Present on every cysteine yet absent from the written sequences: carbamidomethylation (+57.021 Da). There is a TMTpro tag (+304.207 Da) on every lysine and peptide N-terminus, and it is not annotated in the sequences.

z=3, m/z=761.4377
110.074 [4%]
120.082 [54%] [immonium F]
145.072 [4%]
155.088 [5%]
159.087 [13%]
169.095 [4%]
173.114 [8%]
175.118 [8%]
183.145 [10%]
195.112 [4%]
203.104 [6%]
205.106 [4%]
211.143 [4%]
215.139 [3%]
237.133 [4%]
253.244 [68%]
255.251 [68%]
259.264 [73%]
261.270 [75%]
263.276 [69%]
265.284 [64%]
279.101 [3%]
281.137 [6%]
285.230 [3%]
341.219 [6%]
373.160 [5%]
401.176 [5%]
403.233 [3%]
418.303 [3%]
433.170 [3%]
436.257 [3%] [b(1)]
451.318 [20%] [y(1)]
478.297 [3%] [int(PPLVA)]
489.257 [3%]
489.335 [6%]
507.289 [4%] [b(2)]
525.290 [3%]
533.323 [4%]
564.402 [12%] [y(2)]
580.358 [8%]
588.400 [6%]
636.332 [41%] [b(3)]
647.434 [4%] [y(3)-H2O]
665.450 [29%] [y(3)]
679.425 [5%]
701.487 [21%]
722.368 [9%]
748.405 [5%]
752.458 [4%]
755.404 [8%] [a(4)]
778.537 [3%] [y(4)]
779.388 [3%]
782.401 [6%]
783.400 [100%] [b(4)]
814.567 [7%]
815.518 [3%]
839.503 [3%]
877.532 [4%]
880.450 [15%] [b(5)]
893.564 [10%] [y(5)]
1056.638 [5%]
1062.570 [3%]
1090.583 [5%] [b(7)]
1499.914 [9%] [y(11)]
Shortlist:
- MAEFPPLVAEDITLK: very high, 99%
PTMs: only the fixed ones
Chemical formula: C93[13C]14H174N18[15N]4O29S
Theoretical neutral mass: 2281.2889 Da
Backbone bonds with an ion: 11 of 14
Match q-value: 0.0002
Measured neutral mass: 2281.291 Da

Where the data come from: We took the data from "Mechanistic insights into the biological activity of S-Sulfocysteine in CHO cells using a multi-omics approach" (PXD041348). The sample was taken from Cricetulus griseus. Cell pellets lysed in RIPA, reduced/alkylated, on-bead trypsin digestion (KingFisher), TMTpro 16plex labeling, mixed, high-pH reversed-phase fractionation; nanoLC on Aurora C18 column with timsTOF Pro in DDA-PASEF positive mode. Proteolysis was carried out with trypsin. Source instrument: timsTOF Pro.